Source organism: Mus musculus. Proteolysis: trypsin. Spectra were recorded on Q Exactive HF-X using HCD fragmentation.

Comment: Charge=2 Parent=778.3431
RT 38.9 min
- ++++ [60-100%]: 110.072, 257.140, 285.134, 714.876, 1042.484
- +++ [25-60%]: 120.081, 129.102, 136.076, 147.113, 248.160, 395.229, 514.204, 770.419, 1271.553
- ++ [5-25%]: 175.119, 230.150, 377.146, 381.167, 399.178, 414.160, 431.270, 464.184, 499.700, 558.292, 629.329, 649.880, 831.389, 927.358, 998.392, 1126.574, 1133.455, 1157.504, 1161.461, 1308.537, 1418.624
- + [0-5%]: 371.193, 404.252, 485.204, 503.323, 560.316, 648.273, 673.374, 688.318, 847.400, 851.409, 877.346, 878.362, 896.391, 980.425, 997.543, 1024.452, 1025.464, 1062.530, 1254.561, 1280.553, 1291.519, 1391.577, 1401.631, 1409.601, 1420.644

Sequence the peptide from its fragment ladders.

Precursor (2+) at m/z 778.3431: neutral mass 1554.672 Da.

Reading from the C-terminal end, the y series starts at water plus a proton (19.018):
y1 147.113: +128.095 = K
y2 248.160: +101.047 = T
y3 395.229: +147.069 = F
y4 558.292: +163.063 = Y
y5 629.329: +71.037 = A
y7 831.389: +202.060 = a gap that could be A + M, or C + V, or D + S
y9 1042.484: +211.095 = a gap that could be N + P
y10 1157.504: +115.020 = D
y11 1271.553: +114.049 = N
y12 1418.624: +147.071 = F
What remains between the final y ion and the whole peptide (MH+)? 137.05 = H

From a start of one proton (1.007), the b ions read from the N-terminal end:
b2 285.134: +284.127 = a gap that could be F + H
b3 399.178: +114.044 = N
b4 514.204: +115.026 = D
b? 927.358: +413.154 = an open gap
b? 998.392: +71.034 = A
b? 1161.461: +163.069 = Y
b? 1308.537: +147.076 = F
The gap from the last b ion to the whole peptide (MH+, less water) is 229.13, which corresponds to a gap that could be K + T

Reading, N- to C-terminus: HFND[gap 211.095][gap 202.060]AYFTK (unresolved stretches are given as masses).

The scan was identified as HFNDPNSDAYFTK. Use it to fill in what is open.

- PN: calculated 211.096, observed 211.095
- SD: calculated 202.059, observed 202.060
The whole peptide comes to 1554.674 Da, against 1554.672 measured.

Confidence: very strong
Annotation: 110.07: immonium H; 285.13: b(2); 257.14: a(2); 1042.48: y(9); 514.20: b(4); 120.08: immonium F; 136.08: immonium Y; 248.16: y(2); 129.10: y(1)-H2O; 147.11: y(1); 395.23: y(3); 1271.55: y(11); 381.17: b(3)-H2O; 998.39: b(9); 629.33: y(5); 1161.46: b(10); 1418.62: y(12); 558.29: y(4); 927.36: b(8); 230.15: y(2)-H2O; 1308.54: b(11); 1157.50: y(10); 377.15: internal FND; 399.18: b(3); 464.18: b(8)++; 414.16: internal DPNS; 499.70: b(9)++; 831.39: y(7); 1025.46: y(9)-NH3; 1391.58: b(12)-H2O